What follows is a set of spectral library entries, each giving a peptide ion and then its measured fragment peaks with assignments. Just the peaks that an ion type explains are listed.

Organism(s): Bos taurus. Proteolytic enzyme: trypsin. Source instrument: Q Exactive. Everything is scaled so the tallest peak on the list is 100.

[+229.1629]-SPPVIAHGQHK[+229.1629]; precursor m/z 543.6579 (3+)
m/z 110.071 I 100.00 imm(H)
m/z 195.087 I 6.53 internal HG
m/z 209.102 I 6.75 internal AH
m/z 230.170 I 88.63 cleaved tag
m/z 257.169 I 9.72 y2++
m/z 266.123 I 4.26 internal QH
m/z 289.207 I 5.61 a1
m/z 317.201 I 14.93 b1
m/z 349.709 I 9.26 y4++
m/z 376.275 I 35.80 y1
m/z 407.263 I 5.75 internal PPVI
m/z 418.239 I 13.97 y5++
m/z 453.756 I 4.40 y6++
m/z 478.300 I 6.19 internal PPVIA
m/z 494.792 I 8.13 b8++
m/z 513.332 I 20.74 y2
m/z 582.378 I 10.16 a4
m/z 608.359 I 4.17 y9++
m/z 610.378 I 31.86 b4
m/z 641.389 I 7.44 y3
m/z 656.884 I 7.92 y10++
m/z 698.411 I 22.06 y4
m/z 723.466 I 15.76 b5
m/z 794.494 I 25.08 b6
m/z 835.462 I 9.09 y5
Assignment confidence: 99%

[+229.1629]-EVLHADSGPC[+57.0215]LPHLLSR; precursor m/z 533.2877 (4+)
m/z 102.055 I 3.17 imm(E)
m/z 110.071 I 100.00 imm(H)
m/z 133.043 I 4.76 imm(C(cam))
m/z 158.092 I 3.63 y1-NH3
m/z 175.119 I 18.41 y1
m/z 207.124 I 5.26 internal PH-CO
m/z 213.159 I 5.54 internal VL
m/z 230.096 I 4.05 internal PC[+57.0215]-CO
m/z 230.170 I 24.35 cleaved tag
m/z 235.119 I 16.33 internal PH
m/z 245.124 I 3.29 y2-NH3
m/z 251.150 I 4.29 internal LH
m/z 258.091 I 5.69 internal PC[+57.0215]
m/z 262.151 I 5.17 y2
m/z 313.192 I 8.05 y5++
m/z 315.113 I 4.15 internal GPC[+57.0215]
m/z 331.217 I 4.93 a1
m/z 354.716 I 16.48 b4++
m/z 359.213 I 12.26 b1
m/z 361.719 I 8.57 y6++
m/z 375.235 I 10.29 y3
m/z 390.235 I 4.00 b5++
m/z 430.286 I 5.52 a2
m/z 447.748 I 12.22 b6++
m/z 458.281 I 24.10 b2
m/z 482.256 I 3.27 b7-H2O++
m/z 488.320 I 16.02 y4
m/z 491.259 I 5.65 b7++
m/z 510.768 I 15.11 b8-H2O++
m/z 519.775 I 24.68 b8++
m/z 543.370 I 3.45 a3
m/z 568.299 I 3.96 b9++
m/z 571.365 I 40.53 b3
m/z 625.380 I 12.11 y5
m/z 648.315 I 10.82 b10++
m/z 708.426 I 3.67 b4
m/z 722.432 I 44.17 y6
m/z 835.516 I 4.77 y7
Assignment confidence: 99%